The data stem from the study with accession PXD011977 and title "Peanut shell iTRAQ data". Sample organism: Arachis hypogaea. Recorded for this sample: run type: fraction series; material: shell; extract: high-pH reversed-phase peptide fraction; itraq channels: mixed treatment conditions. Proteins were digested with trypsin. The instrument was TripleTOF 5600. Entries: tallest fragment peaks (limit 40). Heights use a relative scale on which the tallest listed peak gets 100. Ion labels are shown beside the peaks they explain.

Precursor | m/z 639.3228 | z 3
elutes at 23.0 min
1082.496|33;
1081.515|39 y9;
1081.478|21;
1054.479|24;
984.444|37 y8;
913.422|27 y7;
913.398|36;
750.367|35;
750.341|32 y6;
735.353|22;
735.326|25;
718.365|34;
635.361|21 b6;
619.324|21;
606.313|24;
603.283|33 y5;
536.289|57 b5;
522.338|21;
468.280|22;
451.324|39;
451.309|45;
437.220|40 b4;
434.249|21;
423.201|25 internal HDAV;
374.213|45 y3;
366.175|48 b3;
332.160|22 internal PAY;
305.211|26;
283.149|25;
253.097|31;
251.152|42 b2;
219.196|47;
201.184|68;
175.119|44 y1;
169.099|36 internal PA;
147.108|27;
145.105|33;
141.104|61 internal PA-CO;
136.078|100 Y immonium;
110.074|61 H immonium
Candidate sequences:
1) IHDAVVTVPAYFNDAQR (99%)
Error: -6.4 ppm
Share of listed intensity explained: 53%
Neutral mass: 1914.947 Da